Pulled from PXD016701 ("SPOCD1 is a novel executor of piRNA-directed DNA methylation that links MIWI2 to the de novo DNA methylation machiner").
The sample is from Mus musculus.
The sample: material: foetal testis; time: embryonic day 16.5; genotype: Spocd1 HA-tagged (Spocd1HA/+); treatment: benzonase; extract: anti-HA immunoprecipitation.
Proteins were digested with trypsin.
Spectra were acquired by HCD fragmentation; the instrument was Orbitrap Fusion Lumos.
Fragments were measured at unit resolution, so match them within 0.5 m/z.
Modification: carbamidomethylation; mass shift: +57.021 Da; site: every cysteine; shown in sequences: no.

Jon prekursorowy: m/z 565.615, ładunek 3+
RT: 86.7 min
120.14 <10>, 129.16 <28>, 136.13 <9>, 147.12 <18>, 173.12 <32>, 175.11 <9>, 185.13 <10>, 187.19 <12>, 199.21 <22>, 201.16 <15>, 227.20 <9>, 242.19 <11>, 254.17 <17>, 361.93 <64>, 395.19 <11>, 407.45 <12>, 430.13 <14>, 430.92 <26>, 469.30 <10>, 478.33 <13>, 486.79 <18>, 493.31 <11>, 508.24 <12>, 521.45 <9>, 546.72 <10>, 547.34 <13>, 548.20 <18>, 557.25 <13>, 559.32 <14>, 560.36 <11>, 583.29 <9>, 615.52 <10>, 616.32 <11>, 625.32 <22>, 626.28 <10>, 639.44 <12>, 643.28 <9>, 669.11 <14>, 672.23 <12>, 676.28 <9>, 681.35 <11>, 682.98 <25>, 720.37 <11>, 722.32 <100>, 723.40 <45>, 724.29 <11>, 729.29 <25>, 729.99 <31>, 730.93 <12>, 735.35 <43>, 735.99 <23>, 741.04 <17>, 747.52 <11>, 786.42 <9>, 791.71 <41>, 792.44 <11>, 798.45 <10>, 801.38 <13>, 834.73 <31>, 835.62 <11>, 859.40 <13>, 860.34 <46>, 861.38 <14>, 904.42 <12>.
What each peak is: 120.14 (immonium F), 175.11 (y1), 361.93 (y6²⁺), 430.92 (b9²⁺), 469.30 (y3), 546.72 (y9²⁺ or y15³⁺), 625.32 (y5), 626.28 (y5 13C), 639.44 (y11²⁺), 682.98 (y12²⁺), 722.32 (y6), 723.40 (y6 13C), 747.52 (y13²⁺), 860.34 (b9), 861.38 (b9 13C)
Plausible peptides:
1. GGSESGKPCIPGVFFR [99%]
PTMs: only the fixed ones
Elemental formula: C75H115N21O22S
Monoisotopic mass: 1693.8246 Da
Share of listed intensity explained: 35%
Backbone bonds with an ion: 8 of 15
Protein: Ribosome assembly protein METTL17, mitochondrial (Mettl17, Q3U2U7)
Organism: Mus musculus
Residues the ladder does not order: G1-S3, G6-C9, G12-V13